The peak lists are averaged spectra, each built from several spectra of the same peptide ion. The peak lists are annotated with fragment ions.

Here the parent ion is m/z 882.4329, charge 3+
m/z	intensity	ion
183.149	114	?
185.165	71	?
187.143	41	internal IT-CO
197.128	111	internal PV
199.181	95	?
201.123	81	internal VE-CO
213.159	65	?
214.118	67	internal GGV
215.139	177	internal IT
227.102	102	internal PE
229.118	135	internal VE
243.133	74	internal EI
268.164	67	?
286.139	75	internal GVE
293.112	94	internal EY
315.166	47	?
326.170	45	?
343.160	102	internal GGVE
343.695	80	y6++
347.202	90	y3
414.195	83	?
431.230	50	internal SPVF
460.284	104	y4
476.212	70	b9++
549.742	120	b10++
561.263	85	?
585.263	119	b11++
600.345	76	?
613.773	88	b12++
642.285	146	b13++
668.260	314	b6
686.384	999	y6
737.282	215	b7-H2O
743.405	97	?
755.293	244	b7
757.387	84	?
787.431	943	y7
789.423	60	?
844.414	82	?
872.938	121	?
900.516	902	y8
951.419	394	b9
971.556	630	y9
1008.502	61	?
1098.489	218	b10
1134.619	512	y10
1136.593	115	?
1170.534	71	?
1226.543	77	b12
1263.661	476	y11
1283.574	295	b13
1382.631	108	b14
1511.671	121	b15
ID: DHDT(carb)GVSPVFAGGVEYAITPEIATR
Conf.: 0.99
Other candidates: none
Theoretical neutral mass: 2644.2769 Da
Matched intensity: 85%
Backbone bonds with an ion: 15 of 24
Stretches of unproven order: D1-V6, P8-V9, P20-E21, A23-R25

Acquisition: Taxon: Escherichia coli. Fragmentation technique: HCD.